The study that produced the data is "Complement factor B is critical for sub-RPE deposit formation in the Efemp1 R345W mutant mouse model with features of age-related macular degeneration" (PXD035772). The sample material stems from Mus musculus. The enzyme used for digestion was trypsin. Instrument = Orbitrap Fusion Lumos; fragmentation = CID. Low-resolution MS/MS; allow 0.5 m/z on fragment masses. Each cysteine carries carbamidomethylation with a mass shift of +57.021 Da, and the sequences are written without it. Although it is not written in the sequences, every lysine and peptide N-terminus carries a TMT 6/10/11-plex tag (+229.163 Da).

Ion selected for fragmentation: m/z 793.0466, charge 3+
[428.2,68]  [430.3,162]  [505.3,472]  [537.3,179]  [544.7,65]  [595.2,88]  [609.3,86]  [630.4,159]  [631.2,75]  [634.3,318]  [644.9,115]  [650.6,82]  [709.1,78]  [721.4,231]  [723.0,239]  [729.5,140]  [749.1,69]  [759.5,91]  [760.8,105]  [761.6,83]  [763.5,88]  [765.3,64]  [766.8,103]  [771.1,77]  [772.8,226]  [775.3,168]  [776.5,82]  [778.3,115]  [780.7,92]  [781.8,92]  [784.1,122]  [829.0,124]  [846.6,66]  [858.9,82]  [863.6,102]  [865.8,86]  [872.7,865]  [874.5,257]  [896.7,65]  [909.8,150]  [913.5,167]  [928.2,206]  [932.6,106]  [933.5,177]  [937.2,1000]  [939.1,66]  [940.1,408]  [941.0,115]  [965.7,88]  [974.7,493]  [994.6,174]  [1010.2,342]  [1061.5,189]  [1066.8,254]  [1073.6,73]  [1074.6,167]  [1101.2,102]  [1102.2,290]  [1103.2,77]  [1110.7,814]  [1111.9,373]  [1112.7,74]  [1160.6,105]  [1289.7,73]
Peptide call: CDESPNREVQSSEAEALAR
Probability correct: 99%
PTMs: only the fixed ones | Calculated monoisotopic mass: 2376.1179 Da | Bonds covered: 17 of 18 | Observed mass: 2376.118 Da | Residues whose order the peaks leave open: A14-E15
Ion assignments:
[428.2,68] [none]  [430.3,162] [y4]  [505.3,472] [b2]  [537.3,179] [none]  [544.7,65] [b7++]  [595.2,88] [none]  [609.3,86] [b8++]  [630.4,159] [y6]  [631.2,75] [none]  [634.3,318] [b3]  [644.9,115] [none]  [650.6,82] [none]  [709.1,78] [none]  [721.4,231] [b4]  [723.0,239] [b10++]  [729.5,140] [none]  [749.1,69] [none]  [759.5,91] [y7]  [760.8,105] [none]  [761.6,83] [none]  [763.5,88] [none]  [765.3,64] [none]  [766.8,103] [none]  [771.1,77] [none]  [772.8,226] [none]  [775.3,168] [none]  [776.5,82] [none]  [778.3,115] [none]  [780.7,92] [y14++]  [781.8,92] [none]  [784.1,122] [none]  [829.0,124] [y15++]  [846.6,66] [y8]  [858.9,82] [none]  [863.6,102] [y16-H2O++]  [865.8,86] [none]  [872.7,865] [y16++]  [874.5,257] [b13++]  [896.7,65] [none]  [909.8,150] [none]  [913.5,167] [none]  [928.2,206] [y17-H2O++]  [932.6,106] [b6]  [933.5,177] [y9]  [937.2,1000] [y17++]  [939.1,66] [none]  [940.1,408] [none]  [941.0,115] [none]  [965.7,88] [b15-H2O++]  [974.7,493] [b15++]  [994.6,174] [y18++]  [1010.2,342] [b16++]  [1061.5,189] [y10]  [1066.8,254] [b17++]  [1073.6,73] [none]  [1074.6,167] [none]  [1101.2,102] [none]  [1102.2,290] [b18++]  [1103.2,77] [none]  [1110.7,814] [none]  [1111.9,373] [none]  [1112.7,74] [none]  [1160.6,105] [y11]  [1289.7,73] [y12]